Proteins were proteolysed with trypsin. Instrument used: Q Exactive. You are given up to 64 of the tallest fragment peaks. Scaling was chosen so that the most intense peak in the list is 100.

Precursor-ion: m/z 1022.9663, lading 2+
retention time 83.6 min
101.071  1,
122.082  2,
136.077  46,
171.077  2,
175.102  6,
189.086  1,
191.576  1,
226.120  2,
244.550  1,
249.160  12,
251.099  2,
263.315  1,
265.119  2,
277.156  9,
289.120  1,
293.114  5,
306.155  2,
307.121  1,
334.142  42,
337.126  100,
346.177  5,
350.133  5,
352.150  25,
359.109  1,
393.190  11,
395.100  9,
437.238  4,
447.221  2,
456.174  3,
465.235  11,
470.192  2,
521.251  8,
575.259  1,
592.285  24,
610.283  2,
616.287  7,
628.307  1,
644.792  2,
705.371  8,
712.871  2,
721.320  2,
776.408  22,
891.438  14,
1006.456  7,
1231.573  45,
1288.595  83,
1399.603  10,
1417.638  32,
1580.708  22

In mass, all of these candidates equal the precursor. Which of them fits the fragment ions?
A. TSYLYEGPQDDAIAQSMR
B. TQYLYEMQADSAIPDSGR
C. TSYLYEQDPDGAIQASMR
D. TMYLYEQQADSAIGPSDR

Best fit: A
Series b and y, matched ions: 18 for A, 0 for B, 13 for C and 0 for D.

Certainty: 0.99
Annotated peaks: 101.071 [immonium Q]; 136.077 [immonium Y]; 171.077 [b2-H2O]; 189.086 [b2]; 226.120 [PQ internal]; 249.160 [YL-CO internal]; 265.119 [YE-CO internal]; 277.156 [YL internal]; 293.114 [YE internal]; 306.155 [y2]; 334.142 [b3-H2O]; 350.133 [YEG internal]; 352.150 [b3]; 393.190 [y3]; 437.238 [a4]; 447.221 [b4-H2O]; 456.174 [PQDD internal]; 465.235 [b4]; 521.251 [y4]; 575.259 [y5-NH3]; 592.285 [y5]; 610.283 [b5-H2O]; 616.287 [y11 2+]; 628.307 [b5]; 644.792 [y12 2+]; 705.371 [y6]; 776.408 [y7]; 891.438 [y8]; 1006.456 [y9]; 1231.573 [y11]; 1288.595 [y12]; 1399.603 [y13-H2O]; 1417.638 [y13]; 1580.708 [y14]